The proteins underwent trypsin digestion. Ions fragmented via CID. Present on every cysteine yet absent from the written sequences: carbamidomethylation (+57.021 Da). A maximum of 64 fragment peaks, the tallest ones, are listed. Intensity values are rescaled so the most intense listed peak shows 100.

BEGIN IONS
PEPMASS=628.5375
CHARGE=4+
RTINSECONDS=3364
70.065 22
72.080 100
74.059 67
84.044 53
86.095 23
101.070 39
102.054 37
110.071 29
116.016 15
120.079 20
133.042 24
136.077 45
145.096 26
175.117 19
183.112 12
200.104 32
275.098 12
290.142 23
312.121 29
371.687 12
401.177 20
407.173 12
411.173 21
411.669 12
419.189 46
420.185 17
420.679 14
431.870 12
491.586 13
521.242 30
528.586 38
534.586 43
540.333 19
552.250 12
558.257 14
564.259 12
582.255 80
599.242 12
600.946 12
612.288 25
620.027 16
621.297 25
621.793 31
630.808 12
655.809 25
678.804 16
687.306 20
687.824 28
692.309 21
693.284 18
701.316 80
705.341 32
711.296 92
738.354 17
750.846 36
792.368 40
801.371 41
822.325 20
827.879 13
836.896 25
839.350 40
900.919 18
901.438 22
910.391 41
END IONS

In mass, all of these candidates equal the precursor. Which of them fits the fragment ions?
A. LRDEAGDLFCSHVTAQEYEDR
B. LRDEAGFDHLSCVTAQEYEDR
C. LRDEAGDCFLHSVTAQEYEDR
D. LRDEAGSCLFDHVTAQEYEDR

The answer is B, LRDEAGFDHLSCVTAQEYEDR. Matching b and y ions: 16 for A, 18 for B, 16 for C and 16 for D.

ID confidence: confident
Peak annotations:
  72.080 V immonium
  74.059 T immonium
  84.044 E-H2O immonium
  86.095 L/I immonium
  101.070 Q immonium
  102.054 E immonium
  110.071 H immonium
  120.079 F immonium
  133.042 C(cam) immonium
  136.077 Y immonium
  175.117 y1+
  200.104 internal AQ
  290.142 y2+
  401.177 y3-H2O+
  411.173 y6-H2O++
  411.669 y6-NH3++
  419.189 y3+
  420.185 y6++
  521.242 b9++
  534.586 b14+++
  558.257 b15+++
  582.255 y4+
  600.946 b16+++
  612.288 b11-H2O++
  621.297 b11++
  621.793 b11++ iso1
  692.309 b12-H2O++
  693.284 y5-H2O+
  701.316 b12++
  711.296 y5+
  750.846 b13++
  792.368 b14-H2O++
  801.371 b14++
  822.325 y6-NH3+
  827.879 b15-H2O++
  836.896 b15++
  839.350 y6+
  900.919 b16++
  910.391 y7+